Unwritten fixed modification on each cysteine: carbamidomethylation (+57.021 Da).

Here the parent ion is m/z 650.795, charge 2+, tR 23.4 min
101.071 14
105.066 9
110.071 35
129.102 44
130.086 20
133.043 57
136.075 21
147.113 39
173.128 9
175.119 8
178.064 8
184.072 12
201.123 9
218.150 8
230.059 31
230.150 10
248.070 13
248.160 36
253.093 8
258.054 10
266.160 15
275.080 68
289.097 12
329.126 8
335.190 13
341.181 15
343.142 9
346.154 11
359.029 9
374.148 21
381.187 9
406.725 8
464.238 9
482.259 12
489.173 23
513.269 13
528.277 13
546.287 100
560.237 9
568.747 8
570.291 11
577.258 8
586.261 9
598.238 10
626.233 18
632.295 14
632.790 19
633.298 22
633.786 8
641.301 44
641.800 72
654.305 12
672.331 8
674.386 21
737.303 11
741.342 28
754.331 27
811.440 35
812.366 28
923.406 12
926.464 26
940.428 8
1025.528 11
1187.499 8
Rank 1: CNVDHKPSNTK with an M+1 precursor, 0.90
Modified residues: only the fixed ones
Calculated mass: 1298.6037 Da
Intensity explained: 66%
Backbone bonds with an ion: 8 of 10
Fragment matches: 546.287 is y5, 641.800 is precursor-NH3^2+, 275.080 is b2, 133.043 is a1, 641.301 is precursor-H2O^2+, 129.102 is y1-H2O, 147.113 is y1, 248.160 is y2, 811.440 is y7, 110.071 is immonium H, 754.331 is b6, 926.464 is y8, 489.173 is b4, 374.148 is b3, 674.386 is y6, 130.086 is y1-NH3, 626.233 is b5, 266.160 is internal HK, 513.269 is y9^2+, 528.277 is y5-H2O, 346.154 is a3, 1025.528 is y9, 737.303 is b6-NH3, 570.291 is y10^2+, 258.054 is b2-NH3, 230.150 is y2-H2O, 598.238 is a5, 381.187 is internal DHK, 253.093 is internal DH, 577.258 is b10^2+, 568.747 is b10-NH3^2+

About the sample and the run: Species of origin: Homo sapiens. Sample details: material: serum antibodies; clinical group: pemphigus; extract: desmoglein affinity column unbound fraction; method: LC-MS/MS, Q Exactive Plus. Acquired with HCD fragmentation.